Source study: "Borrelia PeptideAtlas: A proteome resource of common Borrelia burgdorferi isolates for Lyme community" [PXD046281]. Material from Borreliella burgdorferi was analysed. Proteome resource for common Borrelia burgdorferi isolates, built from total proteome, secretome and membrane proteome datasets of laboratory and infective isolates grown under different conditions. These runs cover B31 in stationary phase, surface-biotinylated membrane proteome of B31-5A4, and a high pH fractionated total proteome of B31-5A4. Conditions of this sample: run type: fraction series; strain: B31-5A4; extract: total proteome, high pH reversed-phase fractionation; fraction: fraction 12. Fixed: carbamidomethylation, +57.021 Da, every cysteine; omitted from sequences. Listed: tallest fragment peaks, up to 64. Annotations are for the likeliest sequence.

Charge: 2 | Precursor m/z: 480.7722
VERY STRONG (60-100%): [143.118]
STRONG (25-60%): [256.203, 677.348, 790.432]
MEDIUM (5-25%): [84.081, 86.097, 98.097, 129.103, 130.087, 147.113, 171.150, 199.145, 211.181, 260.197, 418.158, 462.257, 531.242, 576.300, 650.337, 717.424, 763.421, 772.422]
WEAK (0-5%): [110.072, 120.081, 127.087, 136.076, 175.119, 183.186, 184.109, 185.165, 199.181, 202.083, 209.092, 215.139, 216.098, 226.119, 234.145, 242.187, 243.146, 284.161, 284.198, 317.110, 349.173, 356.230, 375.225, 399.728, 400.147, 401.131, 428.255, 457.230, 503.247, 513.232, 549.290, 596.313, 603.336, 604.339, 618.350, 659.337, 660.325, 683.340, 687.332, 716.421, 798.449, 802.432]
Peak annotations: imm(K-NH3) at 84.081; imm(L/I) at 86.097; y1-H2O at 129.103; y1-NH3 at 130.087; a1 at 143.118; y1 at 147.113; int. NS at 202.083; int. LT at 215.139; y2-H2O at 242.187; a2 at 256.203; y2 at 260.197; b2 at 284.198; int. DNS at 317.110; int. TDNS at 418.158; y5 at 576.300; y6-H2O at 659.337; y6-NH3 at 660.325; y6 at 677.348; b6-H2O at 683.340; y7-H2O at 772.422; y7 at 790.432
Leading candidate: (ac)-KLTDNSLK
Confidence: confident, 98%
Could also be: none
Formula: C41H73N11O15
Residues the ladder does not order: D4-S6